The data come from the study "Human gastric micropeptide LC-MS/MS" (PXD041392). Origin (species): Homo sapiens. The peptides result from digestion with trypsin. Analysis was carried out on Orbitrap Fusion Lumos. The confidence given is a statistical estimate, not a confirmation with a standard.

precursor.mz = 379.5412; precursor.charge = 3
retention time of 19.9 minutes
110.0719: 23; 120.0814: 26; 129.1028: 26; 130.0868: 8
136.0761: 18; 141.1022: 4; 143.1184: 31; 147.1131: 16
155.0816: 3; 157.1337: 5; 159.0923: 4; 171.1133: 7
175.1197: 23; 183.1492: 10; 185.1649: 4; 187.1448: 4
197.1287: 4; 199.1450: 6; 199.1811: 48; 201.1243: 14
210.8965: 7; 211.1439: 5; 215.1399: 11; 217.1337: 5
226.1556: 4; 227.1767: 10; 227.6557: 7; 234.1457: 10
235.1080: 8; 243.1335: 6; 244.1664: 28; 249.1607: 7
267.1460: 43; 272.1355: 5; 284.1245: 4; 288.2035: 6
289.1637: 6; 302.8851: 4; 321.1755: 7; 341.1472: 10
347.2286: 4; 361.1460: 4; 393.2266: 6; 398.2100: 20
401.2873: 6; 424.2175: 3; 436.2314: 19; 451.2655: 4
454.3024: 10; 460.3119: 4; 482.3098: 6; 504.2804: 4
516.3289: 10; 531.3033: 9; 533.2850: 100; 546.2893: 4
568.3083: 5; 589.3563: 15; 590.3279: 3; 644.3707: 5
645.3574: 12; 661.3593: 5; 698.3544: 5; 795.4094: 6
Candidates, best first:
  IDLPGHESLR (high)
Elemental formula: C49H81N15O16 | Theoretical neutral mass: 1135.5986 Da | Intensity explained: 14% | Source protein: Signal recognition particle receptor subunit beta (SRPRB, Q9Y5M8) | Organism: Homo sapiens | Measured neutral mass: 1135.602 Da | Cleavage: one end was not made by the enzyme | Residues whose order the peaks leave open: I1-L3, E7-S8
What each peak is: 110.07 = immonium H; 175.12 = y1; 201.12 = a2; 288.20 = y2; 321.18 = y5^2; 398.21 = y7^2; 504.28 = y4; 698.35 = y6; 795.41 = y7